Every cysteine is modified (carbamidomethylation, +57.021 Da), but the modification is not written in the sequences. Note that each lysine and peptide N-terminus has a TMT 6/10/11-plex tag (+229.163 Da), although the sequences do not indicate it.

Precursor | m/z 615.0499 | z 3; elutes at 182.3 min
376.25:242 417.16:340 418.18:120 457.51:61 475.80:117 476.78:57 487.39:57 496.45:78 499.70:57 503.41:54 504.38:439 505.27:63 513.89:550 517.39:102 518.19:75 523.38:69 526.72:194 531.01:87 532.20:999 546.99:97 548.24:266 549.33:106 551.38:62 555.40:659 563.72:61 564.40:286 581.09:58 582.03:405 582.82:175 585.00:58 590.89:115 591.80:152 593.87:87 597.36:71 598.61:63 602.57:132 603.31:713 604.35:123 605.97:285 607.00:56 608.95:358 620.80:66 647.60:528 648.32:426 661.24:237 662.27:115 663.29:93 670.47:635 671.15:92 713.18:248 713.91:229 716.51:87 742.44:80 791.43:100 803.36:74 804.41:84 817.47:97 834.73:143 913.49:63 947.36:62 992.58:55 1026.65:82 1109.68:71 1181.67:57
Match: LSQALGNITIVQK (prob. 0.99)
Theoretical neutral mass: 1842.1344 Da
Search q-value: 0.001
Order not shown by the fragments: L1-L5, G6-N7
What each peak is:
376.25 242 y1
417.16 340 none
418.18 120 none
457.51 61 none
475.80 117 none
476.78 57 none
487.39 57 y2-NH3
496.45 78 none
499.70 57 none
503.41 54 none
504.38 439 y2
505.27 63 y2 iso1
513.89 550 b8(2+)
517.39 102 none
518.19 75 none
523.38 69 none
526.72 194 none
531.01 87 none
532.20 999 none
546.99 97 none
548.24 266 none
549.33 106 none
551.38 62 y8(2+)
555.40 659 b9-H2O(2+)
563.72 61 none
564.40 286 b9(2+)
581.09 58 none
582.03 405 none
582.82 175 none
585.00 58 none
590.89 115 none
591.80 152 none
593.87 87 none
597.36 71 none
598.61 63 none
602.57 132 none
603.31 713 y3
604.35 123 y3 iso1
605.97 285 none
607.00 56 none
608.95 358 prec-H2O(3+)
620.80 66 b10(2+)
647.60 528 none
648.32 426 none
661.24 237 none
662.27 115 none
663.29 93 none
670.47 635 b11(2+)
671.15 92 none
713.18 248 none
713.91 229 none
716.51 87 y4
742.44 80 b5
791.43 100 none
803.36 74 none
804.41 84 none
817.47 97 y5
834.73 143 none
913.49 63 b7
947.36 62 none
992.58 55 none
1026.65 82 b8
1109.68 71 b9-H2O
1181.67 57 none

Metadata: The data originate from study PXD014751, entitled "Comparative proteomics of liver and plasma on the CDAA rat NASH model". The sample was taken from Rattus norvegicus. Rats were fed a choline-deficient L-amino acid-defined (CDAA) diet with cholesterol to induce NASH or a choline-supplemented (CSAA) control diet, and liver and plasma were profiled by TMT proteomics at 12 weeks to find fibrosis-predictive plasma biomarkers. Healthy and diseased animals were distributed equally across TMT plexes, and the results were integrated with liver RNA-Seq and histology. The sample: strain: Han Wistar (RjHan:WI); time: 12 weeks on diet; diet: CDAA and CSAA animals mixed in one TMT plex. Proteins were proteolysed with trypsin. Which instrument and fragmentation? Orbitrap Fusion Lumos and CID. Fragments were measured at unit resolution, so match them within 0.5 m/z.